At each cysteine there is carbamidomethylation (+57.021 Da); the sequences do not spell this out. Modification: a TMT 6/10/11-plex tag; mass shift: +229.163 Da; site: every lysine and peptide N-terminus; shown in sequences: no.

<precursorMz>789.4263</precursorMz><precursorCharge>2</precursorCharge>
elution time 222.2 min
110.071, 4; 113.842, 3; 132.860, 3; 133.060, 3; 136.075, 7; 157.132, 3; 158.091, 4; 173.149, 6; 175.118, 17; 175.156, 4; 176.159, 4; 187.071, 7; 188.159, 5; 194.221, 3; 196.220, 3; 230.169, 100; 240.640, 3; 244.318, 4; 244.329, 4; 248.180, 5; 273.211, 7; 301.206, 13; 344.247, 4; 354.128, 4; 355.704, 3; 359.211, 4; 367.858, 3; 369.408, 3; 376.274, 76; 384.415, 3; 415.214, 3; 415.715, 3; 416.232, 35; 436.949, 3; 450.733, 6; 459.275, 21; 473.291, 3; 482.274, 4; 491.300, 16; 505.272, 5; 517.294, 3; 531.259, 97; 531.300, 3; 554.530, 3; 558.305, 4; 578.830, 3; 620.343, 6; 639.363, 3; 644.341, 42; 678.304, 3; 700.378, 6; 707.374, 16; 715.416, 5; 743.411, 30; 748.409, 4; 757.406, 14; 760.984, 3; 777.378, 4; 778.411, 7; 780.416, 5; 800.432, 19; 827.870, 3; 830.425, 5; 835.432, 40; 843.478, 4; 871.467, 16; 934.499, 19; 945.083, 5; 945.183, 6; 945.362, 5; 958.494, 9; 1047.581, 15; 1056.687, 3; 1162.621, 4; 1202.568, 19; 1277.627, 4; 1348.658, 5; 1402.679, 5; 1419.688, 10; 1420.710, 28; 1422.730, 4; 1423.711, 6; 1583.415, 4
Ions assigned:
tag ion	230.17
a1	273.21
b1	301.21
y1	376.27
b2	416.23
y2-H2O	473.29
y2	491.30
b3	531.26
y3	620.34
b4	644.34
y4	707.37
a5	715.42
b5	743.41
y5	778.41
p-H2O^2+	780.42
b6	800.43
y6	835.43
a7	843.48
b7	871.47
y7	934.50
b8	958.49
y8	1047.58
b10	1202.57
y10	1277.63
ID: ADDLVGASQ[+0.9840]DK
Reliability: secure, 99%
Mods: deamidation on Q9
Monoisotopic mass: 1576.8350 Da
Error: +1.9 ppm
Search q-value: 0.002
Organism: Chlamydomonas reinhardtii
Order taken from the database: none

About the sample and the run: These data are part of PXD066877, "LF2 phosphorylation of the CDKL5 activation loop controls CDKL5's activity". Sampled organism(s): Chlamydomonas reinhardtii. Sample conditions: method: TMT 6-plex, Q Exactive Plus. Protease used: trypsin. Frag. method: HCD.